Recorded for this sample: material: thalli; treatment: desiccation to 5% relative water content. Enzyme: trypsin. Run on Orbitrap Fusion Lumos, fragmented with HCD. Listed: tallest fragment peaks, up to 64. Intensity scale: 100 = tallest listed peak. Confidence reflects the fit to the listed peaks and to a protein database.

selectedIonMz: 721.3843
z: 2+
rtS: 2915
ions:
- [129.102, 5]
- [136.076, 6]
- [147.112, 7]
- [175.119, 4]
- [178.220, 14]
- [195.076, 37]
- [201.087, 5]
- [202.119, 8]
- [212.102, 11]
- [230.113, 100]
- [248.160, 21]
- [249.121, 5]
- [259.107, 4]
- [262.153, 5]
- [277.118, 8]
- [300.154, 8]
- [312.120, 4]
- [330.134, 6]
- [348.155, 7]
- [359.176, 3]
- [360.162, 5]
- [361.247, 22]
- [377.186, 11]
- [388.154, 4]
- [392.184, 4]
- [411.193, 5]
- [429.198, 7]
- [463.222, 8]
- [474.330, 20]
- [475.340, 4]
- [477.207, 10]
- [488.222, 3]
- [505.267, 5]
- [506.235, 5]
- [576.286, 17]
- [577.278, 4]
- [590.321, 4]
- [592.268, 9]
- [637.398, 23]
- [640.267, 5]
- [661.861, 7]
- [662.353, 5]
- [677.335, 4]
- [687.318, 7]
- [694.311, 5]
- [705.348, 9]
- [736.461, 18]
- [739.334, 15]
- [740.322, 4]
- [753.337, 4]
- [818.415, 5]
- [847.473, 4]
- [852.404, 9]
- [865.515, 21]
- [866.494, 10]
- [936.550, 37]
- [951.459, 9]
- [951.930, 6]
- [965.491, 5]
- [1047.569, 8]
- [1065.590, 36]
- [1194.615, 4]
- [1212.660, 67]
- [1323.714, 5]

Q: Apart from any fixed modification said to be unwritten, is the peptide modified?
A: No, none to report.

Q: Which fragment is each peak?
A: 129.102 is y1-H2O, 136.076 is immonium Y, 147.112 is y1, 201.087 is int. EA, 202.119 is a2, 212.102 is b2-H2O, 230.113 is b2, 248.160 is y2, 277.118 is int. FE, 312.120 is int. EAE-H2O, 330.134 is int. EAE, 348.155 is int. FEA, 359.176 is b3-H2O, 360.162 is b3-NH3, 361.247 is y3, 377.186 is b3, 392.184 is int. EVY, 429.198 is int. EAEV, 463.222 is int. AEVY, 474.330 is y4, 488.222 is b4-H2O, 505.267 is int. EVYI, 506.235 is b4, 637.398 is y5, 661.861 is y11-H2O++, 662.353 is y11-NH3++, 736.461 is y6, 865.515 is y7, 936.550 is y8, 1047.569 is y9-H2O, 1065.590 is y9, 1194.615 is b10, 1212.660 is y10, 1323.714 is y11-NH3

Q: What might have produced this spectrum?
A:
#1 TQFEAEVYILTK (99%)

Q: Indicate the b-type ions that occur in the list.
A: b2, b3, b4 and b10.

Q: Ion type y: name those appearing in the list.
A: y1, y2, y3, y4, y5, y6, y7, y8, y9 and y10.

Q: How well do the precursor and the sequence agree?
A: The calculated m/z equals 721.3823; accordingly, the error equals +2.8 ppm.

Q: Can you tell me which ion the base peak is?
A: The ion observed at m/z 230.113 is b2. It represents the first 2 residues (TQ), charge 1+.